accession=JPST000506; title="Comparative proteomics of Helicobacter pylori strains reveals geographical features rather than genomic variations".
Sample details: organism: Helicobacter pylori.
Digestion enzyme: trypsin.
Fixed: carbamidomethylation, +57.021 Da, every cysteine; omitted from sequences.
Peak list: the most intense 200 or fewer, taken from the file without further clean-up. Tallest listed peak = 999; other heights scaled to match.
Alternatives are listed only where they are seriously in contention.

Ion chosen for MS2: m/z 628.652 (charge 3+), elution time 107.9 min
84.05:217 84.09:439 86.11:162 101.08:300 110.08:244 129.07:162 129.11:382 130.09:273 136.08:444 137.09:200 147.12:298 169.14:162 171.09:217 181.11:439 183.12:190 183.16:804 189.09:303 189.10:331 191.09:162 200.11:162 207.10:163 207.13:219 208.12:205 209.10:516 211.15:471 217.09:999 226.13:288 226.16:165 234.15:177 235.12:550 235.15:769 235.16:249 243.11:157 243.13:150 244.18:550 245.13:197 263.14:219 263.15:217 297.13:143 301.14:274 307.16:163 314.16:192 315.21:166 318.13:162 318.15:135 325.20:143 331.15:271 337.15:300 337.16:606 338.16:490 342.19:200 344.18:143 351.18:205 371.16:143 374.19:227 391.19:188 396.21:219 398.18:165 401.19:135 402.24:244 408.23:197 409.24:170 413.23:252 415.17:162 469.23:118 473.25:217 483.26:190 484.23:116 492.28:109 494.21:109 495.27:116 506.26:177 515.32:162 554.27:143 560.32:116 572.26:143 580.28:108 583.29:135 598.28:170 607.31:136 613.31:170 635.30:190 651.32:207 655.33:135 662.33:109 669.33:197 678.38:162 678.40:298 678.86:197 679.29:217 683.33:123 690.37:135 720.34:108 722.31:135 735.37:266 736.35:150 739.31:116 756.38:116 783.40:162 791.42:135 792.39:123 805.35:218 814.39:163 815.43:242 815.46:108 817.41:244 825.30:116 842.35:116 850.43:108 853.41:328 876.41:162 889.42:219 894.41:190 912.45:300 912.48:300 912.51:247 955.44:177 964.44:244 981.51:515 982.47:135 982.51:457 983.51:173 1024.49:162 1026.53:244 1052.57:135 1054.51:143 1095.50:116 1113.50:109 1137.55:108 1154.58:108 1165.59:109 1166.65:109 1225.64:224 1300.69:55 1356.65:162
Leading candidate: TDTPIMAQNPHYISAPK
Est. probability: 90%
Modifications: none | Molecular formula: C83H130N22O26S | Calculated monoisotopic mass: 1882.9247 Da | Intensity explained: 10% | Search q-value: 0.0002 | From protein: NADH-quinone oxidoreductase subunit D (nuoD, O25853) | Location: 298-314 | Protein's organism: Helicobacter pylori | Observed mass: 1882.934 Da | Order not shown by the fragments: T1-T3, P4-I5, A15-K17
Peak annotations:
  315.21 y_3
  402.24 y_4
  515.32 y_5
  678.38 y_6
  815.43 y_7
  408.23 y_7++
  912.51 y_8
  1026.53 y_9
  1154.58 y_10
  1225.64 y_11
  613.31 y_11++
  1356.65 y_12
  318.13 b_3
  1137.55 y_10-NH3
  955.44 b_9-NH3
  189.09 a_2